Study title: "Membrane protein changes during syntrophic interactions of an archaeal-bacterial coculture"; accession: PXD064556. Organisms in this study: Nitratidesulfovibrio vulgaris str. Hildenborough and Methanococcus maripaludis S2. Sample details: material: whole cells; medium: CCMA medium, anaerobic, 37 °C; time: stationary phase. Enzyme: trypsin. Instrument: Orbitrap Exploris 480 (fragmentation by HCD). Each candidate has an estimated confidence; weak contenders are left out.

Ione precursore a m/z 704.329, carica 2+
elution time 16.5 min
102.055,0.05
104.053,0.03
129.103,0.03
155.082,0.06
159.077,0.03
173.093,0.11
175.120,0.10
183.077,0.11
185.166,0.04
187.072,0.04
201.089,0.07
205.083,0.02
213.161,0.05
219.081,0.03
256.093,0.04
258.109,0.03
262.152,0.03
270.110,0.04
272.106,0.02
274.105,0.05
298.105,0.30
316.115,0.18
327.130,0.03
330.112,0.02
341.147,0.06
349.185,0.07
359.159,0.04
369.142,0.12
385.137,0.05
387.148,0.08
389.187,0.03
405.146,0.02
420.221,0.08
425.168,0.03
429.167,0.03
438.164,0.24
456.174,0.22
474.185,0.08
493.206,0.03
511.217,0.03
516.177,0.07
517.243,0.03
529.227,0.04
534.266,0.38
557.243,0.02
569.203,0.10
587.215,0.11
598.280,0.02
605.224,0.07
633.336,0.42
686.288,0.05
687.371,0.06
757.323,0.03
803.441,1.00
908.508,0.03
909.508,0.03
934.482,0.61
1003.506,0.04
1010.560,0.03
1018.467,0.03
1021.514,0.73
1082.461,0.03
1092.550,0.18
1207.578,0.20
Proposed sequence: EADASMVAVNASSR - probable, 90%
Chemical formula: C55H94N18O23S; Intensity explained: 81%; Protein: Gamma-glutamyl phosphate reductase (proA, Q72AN9); Protein's organism: Nitratidesulfovibrio vulgaris; Measured neutral mass: 1406.643 Da; Order taken from the database: E1-A2, V7-A8
Labelled peaks:
102.055,0.05 "a1"
104.053,0.03 "Imm-M"
129.103,0.03 "unassigned"
155.082,0.06 "unassigned"
159.077,0.03 "internal-AS"
173.093,0.11 "a2"
175.120,0.10 "y1"
183.077,0.11 "b2-H2O"
185.166,0.04 "unassigned"
187.072,0.04 "internal-AD"
201.089,0.07 "b2"
205.083,0.02 "unassigned"
213.161,0.05 "unassigned"
219.081,0.03 "internal-SM"
256.093,0.04 "internal-DAS-H2O"
258.109,0.03 "internal-ADA"
262.152,0.03 "y2"
270.110,0.04 "unassigned"
272.106,0.02 "unassigned"
274.105,0.05 "internal-DAS"
298.105,0.30 "b3-H2O"
316.115,0.18 "b3"
327.130,0.03 "unassigned"
330.112,0.02 "unassigned"
341.147,0.06 "unassigned"
349.185,0.07 "y3"
359.159,0.04 "unassigned"
369.142,0.12 "b4-H2O"
385.137,0.05 "unassigned"
387.148,0.08 "unassigned"
389.187,0.03 "internal-ASMV"
405.146,0.02 "internal-DASM"
420.221,0.08 "y4"
425.168,0.03 "unassigned"
429.167,0.03 "unassigned"
438.164,0.24 "unassigned"
456.174,0.22 "b5-H2O"
474.185,0.08 "b5"
493.206,0.03 "unassigned"
511.217,0.03 "unassigned"
516.177,0.07 "unassigned"
517.243,0.03 "y5-NH3"
529.227,0.04 "unassigned"
534.266,0.38 "y5"
557.243,0.02 "unassigned"
569.203,0.10 "unassigned"
587.215,0.11 "b6-H2O"
598.280,0.02 "unassigned"
605.224,0.07 "b6"
633.336,0.42 "y6"
686.288,0.05 "b7-H2O"
687.371,0.06 "unassigned"
757.323,0.03 "b8-H2O"
803.441,1.00 "y8"
908.508,0.03 "unassigned"
909.508,0.03 "unassigned"
934.482,0.61 "y9"
1003.506,0.04 "y10-H2O"
1010.560,0.03 "unassigned"
1018.467,0.03 "unassigned"
1021.514,0.73 "y10"
1082.461,0.03 "unassigned"
1092.550,0.18 "y11"
1207.578,0.20 "y12"